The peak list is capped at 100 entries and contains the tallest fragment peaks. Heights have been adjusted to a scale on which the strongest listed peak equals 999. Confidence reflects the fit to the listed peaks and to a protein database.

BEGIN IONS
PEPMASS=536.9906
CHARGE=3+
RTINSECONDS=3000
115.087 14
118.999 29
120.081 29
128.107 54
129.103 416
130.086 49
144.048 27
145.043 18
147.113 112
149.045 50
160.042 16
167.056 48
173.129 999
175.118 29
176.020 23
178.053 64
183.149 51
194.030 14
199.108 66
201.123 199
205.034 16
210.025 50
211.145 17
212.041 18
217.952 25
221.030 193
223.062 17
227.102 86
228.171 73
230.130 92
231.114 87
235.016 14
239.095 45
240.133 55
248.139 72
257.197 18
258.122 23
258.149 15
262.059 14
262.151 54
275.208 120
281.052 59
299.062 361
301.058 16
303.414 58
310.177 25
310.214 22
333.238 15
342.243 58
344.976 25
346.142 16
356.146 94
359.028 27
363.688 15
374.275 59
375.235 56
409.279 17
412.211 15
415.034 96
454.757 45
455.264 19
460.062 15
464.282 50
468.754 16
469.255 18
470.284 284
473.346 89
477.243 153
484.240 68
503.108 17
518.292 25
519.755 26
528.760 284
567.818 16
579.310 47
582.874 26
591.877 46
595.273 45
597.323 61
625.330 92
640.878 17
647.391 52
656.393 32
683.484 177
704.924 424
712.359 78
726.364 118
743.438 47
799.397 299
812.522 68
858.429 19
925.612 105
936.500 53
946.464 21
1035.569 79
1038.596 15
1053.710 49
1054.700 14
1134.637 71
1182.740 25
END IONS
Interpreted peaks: 173.129 -> a2; 704.924 -> y12^2+; 129.103 -> y1-H2O; 470.284 -> y12^3+; 201.123 -> b2; 683.484 -> y6; 275.208 -> y2; 726.364 -> int. PEEKIE; 147.113 -> y1; 925.612 -> y8; 356.146 -> int. PEE; 473.346 -> y4; 484.240 -> int. PEEK; 812.522 -> y7; 597.323 -> int. PEEKI; 374.275 -> y3; 342.243 -> y6^2+; 647.391 -> y11-H2O^2+; 130.086 -> y1-NH3; 1053.710 -> y9; 591.877 -> y10^2+; 656.393 -> y11^2+; 582.874 -> y10-H2O^2+; 1182.740 -> y10; 310.214 -> int. PIV; 257.197 -> y2-H2O; 409.279 -> int. PIVV
Possible sequences:
1. TVPEEKIEPIVVKK | 99%
Modifications: none
Elemental formula: C74H129N17O22
Error: +0.1 ppm
Matched intensity: 50%
Cleavages seen: 11 of 13
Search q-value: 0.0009
Residues whose order the peaks leave open: T1-V2, P9-I10

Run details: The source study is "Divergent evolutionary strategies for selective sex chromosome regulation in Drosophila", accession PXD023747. In terms of species, the sample is from Drosophila virilis. The study asks how the dosage compensation complex selects X-chromosome binding sites in Drosophila virilis compared with D. melanogaster. FLAG-tagged virilis MSL2 was affinity-purified and its interacting proteins identified by label-free mass spectrometry against FLAG-only control pull-downs, with 4 biological replicates each. Sample details: treatment: FLAG-only control pull-down; extract: anti-FLAG affinity purification, on-bead tryptic digest. Protein cleavage by trypsin. Tandem mass spectra were obtained on Q Exactive HF by means of HCD fragmentation.